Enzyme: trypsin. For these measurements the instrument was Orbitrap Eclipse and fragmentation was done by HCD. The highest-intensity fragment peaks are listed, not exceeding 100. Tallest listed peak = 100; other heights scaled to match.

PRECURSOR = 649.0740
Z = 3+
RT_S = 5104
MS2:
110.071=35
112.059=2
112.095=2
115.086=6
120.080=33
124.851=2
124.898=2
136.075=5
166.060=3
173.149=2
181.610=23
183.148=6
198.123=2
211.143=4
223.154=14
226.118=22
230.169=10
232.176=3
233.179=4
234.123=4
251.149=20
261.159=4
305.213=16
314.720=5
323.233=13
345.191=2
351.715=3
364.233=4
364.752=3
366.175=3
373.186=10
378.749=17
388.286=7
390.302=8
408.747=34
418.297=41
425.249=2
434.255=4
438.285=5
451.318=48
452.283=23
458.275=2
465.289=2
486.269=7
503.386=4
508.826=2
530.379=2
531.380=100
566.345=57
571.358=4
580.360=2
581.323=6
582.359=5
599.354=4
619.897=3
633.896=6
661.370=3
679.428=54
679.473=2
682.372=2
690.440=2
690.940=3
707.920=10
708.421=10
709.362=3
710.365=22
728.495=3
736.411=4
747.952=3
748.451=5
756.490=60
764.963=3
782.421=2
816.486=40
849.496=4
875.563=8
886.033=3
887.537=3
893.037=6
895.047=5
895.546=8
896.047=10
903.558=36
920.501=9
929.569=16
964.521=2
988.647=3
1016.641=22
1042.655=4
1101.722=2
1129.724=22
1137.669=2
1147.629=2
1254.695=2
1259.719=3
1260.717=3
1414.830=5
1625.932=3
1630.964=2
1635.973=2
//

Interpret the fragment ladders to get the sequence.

The neutral mass of the precursor (m/z 649.0740, 3+) is 1944.200 Da.

Take water plus a proton (19.018) as the start and read the y series from the C-terminus:
y1 451.318: +432.300 = K(+304.21)
y2 566.345: +115.027 = D
y3 679.428: +113.083 = L/I
y4 816.486: +137.058 = H
y5 929.569: +113.083 = L/I
y6 1042.655: +113.086 = L/I
y? 1414.830: +372.175 = tentatively W + W
Delta mass, final y ion to intact peptide (MH+): 530.38 = tentatively L/I + L/I, after taking off the terminal +304.21

From the N-terminus, the b series, with one proton (1.007) as its origin:
b1 418.297: +417.290 = L/I with the terminal +304.21
b2 531.380: +113.083 = L/I
b4 756.490: +225.110 = a gap that could be P + Q
b5 903.558: +147.068 = F
b6 1016.641: +113.083 = L/I
b7 1129.724: +113.083 = L/I

Together the steps give (+304.21)-LL[gap 225.110]FLLHLDK(+304.21), with each open stretch written as its mass. Any L could be I.

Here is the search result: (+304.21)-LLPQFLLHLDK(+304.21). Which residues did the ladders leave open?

The gap of 225.110 is PQ, calculated 225.111.
Whole peptide: calculated 1944.206 Da, measured 1944.200.

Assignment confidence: 0.99
Assignments: 110.071 = immonium H, 120.080 = immonium F, 183.148 = internal LP-CO, 198.123 = internal PQ-CO, 211.143 = internal LP, 223.154 = internal LH-CO, 226.118 = internal PQ, 251.149 = internal LH, 261.159 = internal FL, 305.213 = cleaved tag, 364.233 = internal LLH, 366.175 = internal HLD, 373.186 = internal PQF, 390.302 = a1, 408.747 = y4²⁺, 418.297 = b1, 451.318 = y1, 465.289 = y5²⁺, 486.269 = internal LPQF, 503.386 = a2, 531.380 = b2, 566.345 = y2, 599.354 = internal PQFLL, 633.896 = b8²⁺, 679.428 = y3, 690.440 = b9²⁺, 690.940 = b9²⁺ 13C, 707.920 = y9²⁺, 708.421 = y9²⁺ 13C, 728.495 = a4, 736.411 = internal PQFLLH, 747.952 = b10²⁺, 748.451 = b10²⁺ 13C, 756.490 = b4, 816.486 = y4, 875.563 = a5, 903.558 = b5, 929.569 = y5, 988.647 = a6, 1016.641 = b6, 1042.655 = y6, 1129.724 = b7, 1414.830 = y9